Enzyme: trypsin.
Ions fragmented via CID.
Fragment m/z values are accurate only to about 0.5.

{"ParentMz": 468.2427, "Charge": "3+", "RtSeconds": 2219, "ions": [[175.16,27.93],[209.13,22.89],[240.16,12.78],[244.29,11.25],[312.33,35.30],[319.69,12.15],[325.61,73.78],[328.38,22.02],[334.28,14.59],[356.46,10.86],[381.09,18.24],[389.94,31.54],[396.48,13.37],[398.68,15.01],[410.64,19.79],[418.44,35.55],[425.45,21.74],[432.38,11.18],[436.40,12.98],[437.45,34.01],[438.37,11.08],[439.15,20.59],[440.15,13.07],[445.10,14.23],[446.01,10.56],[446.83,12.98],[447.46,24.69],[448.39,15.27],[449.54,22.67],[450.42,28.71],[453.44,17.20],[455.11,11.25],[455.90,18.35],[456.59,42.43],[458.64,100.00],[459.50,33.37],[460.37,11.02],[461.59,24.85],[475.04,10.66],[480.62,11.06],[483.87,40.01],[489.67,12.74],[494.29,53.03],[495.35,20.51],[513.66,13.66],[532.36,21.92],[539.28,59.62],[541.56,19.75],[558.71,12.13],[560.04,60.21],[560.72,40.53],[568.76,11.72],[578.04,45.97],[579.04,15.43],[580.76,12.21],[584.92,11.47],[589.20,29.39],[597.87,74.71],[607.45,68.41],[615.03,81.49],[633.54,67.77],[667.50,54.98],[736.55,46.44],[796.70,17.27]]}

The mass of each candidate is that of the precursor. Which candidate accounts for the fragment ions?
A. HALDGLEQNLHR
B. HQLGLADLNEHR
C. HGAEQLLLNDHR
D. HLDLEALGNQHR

Candidate A. A count of matched b and y ions gives 21 for A, 7 for B, 5 for C and 9 for D.

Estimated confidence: 99%
Matched peaks:
y_1+ 175.16
y_2+ 312.33
y_3+ 425.45
y_4+ 539.28
y_5+ 667.50
y_6+ 796.70
y_8++ 483.87
y_9++ 541.56
y_10++ 597.87
y_11++ 633.54
b_2+ 209.13
b_4+ 437.45
b_5+ 494.29
b_6+ 607.45
b_7+ 736.55
b_11++ 615.03
b_4+ 13C 438.37
b_5+ 13C 495.35